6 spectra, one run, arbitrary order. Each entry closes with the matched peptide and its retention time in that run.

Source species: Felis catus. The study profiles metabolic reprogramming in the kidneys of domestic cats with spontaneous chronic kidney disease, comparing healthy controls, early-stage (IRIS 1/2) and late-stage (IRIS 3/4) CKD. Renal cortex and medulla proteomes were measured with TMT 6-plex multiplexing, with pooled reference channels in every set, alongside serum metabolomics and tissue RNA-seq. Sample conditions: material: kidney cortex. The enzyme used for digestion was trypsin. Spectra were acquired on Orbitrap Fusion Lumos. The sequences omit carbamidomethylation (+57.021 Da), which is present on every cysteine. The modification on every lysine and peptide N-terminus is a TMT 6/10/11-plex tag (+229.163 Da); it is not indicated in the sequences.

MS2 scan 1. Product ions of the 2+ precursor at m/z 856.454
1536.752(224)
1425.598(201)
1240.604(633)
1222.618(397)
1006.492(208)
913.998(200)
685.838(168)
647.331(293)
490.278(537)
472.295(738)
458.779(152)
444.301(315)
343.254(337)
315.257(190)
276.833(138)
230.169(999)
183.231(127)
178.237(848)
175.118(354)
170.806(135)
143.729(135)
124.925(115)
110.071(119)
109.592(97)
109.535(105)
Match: LEPHSLSNDALMR (99%)
Fragment matches: 110.07: immonium H, 175.12: y1, 230.17: whole tag, 315.26: a1, 343.25: b1, 444.30: a2, 472.30: b2, 490.28: y4, 647.33: b10++, 1006.49: y9, 1222.62: b9, 1240.60: y11
Elution time: 61.0 minutes

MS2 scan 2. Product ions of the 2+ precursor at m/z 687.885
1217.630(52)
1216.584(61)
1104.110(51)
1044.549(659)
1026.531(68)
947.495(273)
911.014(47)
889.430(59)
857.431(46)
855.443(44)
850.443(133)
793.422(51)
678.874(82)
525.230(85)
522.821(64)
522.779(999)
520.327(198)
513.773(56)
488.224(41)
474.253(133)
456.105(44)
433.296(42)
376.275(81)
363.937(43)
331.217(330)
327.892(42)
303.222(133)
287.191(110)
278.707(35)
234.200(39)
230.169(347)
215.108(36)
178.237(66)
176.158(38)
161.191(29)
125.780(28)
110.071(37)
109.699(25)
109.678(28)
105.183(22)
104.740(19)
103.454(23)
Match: TPPGTGDSGK (99%)
Fragment matches: 230.17: whole tag, 303.22: a1, 331.22: b1, 376.28: y1, 433.30: y2, 474.25: y8++, 513.77: y9-H2O++, 520.33: y3, 522.78: y9++, 525.23: internal PPGTGD, 678.87: precursor-H2O++, 793.42: y6, 850.44: y7, 855.44: b7, 947.50: y8, 1026.53: y9-H2O, 1044.55: y9
Elution time: 24.6 minutes

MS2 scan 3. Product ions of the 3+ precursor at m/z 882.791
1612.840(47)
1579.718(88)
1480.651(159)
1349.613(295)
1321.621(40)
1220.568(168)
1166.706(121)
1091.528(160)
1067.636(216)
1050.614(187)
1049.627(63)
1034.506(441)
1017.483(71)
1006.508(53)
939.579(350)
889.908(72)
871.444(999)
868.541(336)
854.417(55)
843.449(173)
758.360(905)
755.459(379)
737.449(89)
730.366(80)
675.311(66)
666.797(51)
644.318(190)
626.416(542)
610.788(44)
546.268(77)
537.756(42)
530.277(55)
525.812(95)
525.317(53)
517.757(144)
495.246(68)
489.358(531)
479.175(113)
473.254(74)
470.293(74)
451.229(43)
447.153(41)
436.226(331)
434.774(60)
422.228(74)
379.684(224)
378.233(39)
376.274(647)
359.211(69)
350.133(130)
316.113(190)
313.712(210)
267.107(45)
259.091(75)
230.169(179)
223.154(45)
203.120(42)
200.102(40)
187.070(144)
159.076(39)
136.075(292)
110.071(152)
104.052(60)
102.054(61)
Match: EGGGNNLYGEEMVQALEHLK (99%)
Fragment matches: 102.05: immonium E, 104.05: immonium M, 110.07: immonium H, 136.08: immonium Y, 159.08: internal GE-CO, 187.07: internal GE, 200.10: internal QA, 230.17: whole tag, 259.09: internal EE, 267.11: internal EH, 313.71: y3++, 316.11: internal GEE, 350.13: internal YGE, 359.21: b1, 376.27: y1, 378.23: y4++, 434.77: y5++, 447.15: internal GEEM, 451.23: internal ALEH, 470.29: y6++, 473.25: b3, 479.18: internal YGEE, 489.36: y2, 525.32: y7-H2O++, 525.81: y7-NH3++, 530.28: b4, 626.42: y3, 644.32: b5, 730.37: a6, 737.45: y4-H2O, 755.46: y4, 758.36: b6, 843.45: a7, 854.42: b7-NH3, 868.54: y5, 871.44: b7, 939.58: y6, 1006.51: a8, 1017.48: b8-NH3, 1034.51: b8, 1049.63: y7-H2O, 1050.61: y7-NH3, 1067.64: y7, 1091.53: b9, 1166.71: y8, 1220.57: b10, 1321.62: a11, 1349.61: b11, 1480.65: b12, 1579.72: b13, 1612.84: y12
Elution time: 145.6 minutes

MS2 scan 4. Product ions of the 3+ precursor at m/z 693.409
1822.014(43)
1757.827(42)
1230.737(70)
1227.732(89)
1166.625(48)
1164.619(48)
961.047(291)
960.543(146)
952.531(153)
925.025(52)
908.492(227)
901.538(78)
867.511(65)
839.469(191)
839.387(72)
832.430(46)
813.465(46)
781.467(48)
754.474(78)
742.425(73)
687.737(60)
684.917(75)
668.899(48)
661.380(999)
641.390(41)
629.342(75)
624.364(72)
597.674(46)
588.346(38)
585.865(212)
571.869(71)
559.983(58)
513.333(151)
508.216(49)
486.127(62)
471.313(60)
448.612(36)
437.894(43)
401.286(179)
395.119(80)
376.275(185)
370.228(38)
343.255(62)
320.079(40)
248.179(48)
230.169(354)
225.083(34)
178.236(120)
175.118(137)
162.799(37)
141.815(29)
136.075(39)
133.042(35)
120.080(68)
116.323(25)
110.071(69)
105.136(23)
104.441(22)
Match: DNGLLAKPTHGDIIR (99%)
Fragment matches: 110.07: immonium H, 175.12: y1, 230.17: whole tag, 401.29: y3, 508.22: internal PTHGD, 585.87: b7++, 629.34: b4, 668.90: y10++, 684.92: b9++, 687.74: precursor-NH3+++, 742.43: b5, 813.47: b6, 839.47: b12++, 867.51: y14++, 908.49: y8
Elution time: 54.5 minutes

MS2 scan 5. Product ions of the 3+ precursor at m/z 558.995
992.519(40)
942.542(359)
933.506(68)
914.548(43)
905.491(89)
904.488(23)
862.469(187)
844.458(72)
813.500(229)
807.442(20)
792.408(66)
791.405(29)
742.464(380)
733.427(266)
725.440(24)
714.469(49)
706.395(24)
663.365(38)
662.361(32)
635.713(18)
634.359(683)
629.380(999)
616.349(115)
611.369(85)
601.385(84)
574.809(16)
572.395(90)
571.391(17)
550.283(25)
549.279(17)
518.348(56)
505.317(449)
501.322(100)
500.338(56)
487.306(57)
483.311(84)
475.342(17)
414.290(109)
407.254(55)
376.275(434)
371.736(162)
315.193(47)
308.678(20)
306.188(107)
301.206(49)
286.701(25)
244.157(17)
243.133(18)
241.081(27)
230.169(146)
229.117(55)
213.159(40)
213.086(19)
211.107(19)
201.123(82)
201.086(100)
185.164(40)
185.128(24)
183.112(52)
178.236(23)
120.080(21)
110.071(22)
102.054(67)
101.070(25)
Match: ALSQLAEVEEK (99%)
Fragment matches: 101.07: immonium Q, 102.05: immonium E, 183.11: internal LS-H2O, 185.13: internal LA, 201.09: internal AE, 201.12: internal LS, 211.11: internal EV-H2O, 229.12: internal EV, 230.17: whole tag, 244.16: y2-H2O++, 301.21: b1, 308.68: y3-H2O++, 376.28: y1, 414.29: b2, 483.31: b3-H2O, 487.31: y2-H2O, 501.32: b3, 505.32: y2, 601.39: a4, 611.37: b4-H2O, 616.35: y3-H2O, 629.38: b4, 634.36: y3, 714.47: a5, 725.44: b5-NH3, 733.43: y4, 742.46: b5, 813.50: b6, 844.46: y5-H2O, 862.47: y5, 914.55: a7, 933.51: y6, 942.54: b7
Elution time: 108.9 minutes

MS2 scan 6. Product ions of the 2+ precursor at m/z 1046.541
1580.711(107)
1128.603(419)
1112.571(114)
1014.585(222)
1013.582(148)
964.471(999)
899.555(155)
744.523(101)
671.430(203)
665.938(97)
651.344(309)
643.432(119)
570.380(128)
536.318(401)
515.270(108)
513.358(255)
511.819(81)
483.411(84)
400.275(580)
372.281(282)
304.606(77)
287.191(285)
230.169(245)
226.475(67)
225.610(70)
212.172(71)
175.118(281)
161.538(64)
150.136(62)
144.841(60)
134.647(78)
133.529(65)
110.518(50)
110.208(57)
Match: GLLGTLNDDPTDDFTLR (99%)
Fragment matches: 175.12: y1, 230.17: whole tag, 287.19: b1, 372.28: a2, 400.28: b2, 513.36: b3, 536.32: y4, 570.38: b4, 643.43: a5, 651.34: y5, 671.43: b5, 964.47: y8, 1013.58: b8, 1128.60: b9
Elution time: 147.9 minutes